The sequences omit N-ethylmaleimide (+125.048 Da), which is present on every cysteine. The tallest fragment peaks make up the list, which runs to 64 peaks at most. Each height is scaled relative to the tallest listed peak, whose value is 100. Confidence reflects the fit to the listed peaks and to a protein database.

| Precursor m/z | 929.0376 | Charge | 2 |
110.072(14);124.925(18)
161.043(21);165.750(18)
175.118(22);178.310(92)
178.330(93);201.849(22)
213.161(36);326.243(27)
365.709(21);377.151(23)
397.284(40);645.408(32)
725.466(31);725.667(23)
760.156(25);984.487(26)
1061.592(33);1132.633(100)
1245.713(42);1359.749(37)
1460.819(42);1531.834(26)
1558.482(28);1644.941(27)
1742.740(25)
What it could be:
1. VILATNIAETSVTIQGVK - 0.90
Mods: none
Molecular formula: C82H145N21O27
Matched intensity: 50%
Backbone bonds with an ion: 8 of 17
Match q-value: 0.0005
From protein: RNA helicase (FGENESH: predicted gene_14.1, A0A0K3CQ33)
Residues: 431-448
Organism: Rhodotorula toruloides
Precursor neutral mass: 1856.061 Da
Order taken from the database: V1-I2, E9-V12, T13-K18
Fragment ions:
  645.408 y6+
  1061.592 y10+
  1132.633 y11+ +A
  1245.713 y12+ +I
  1359.749 y13+ +N
  1460.819 y14+ +T
  1531.834 y15+ +A
  1644.941 y16+ +L
  213.161 b2+ +VI
  326.243 b3+ +L
  397.284 b4+ +A
  725.466 b7+ +TNI

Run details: Species in the dataset: Yarrowia lipolytica and Rhodotorula toruloides. Recorded for this sample: strain: IFO0880; material: cells; method: label-free data-dependent acquisition, Orbitrap Fusion Lumos. The proteins had been digested by trypsin. Tandem mass spectra were obtained by HCD.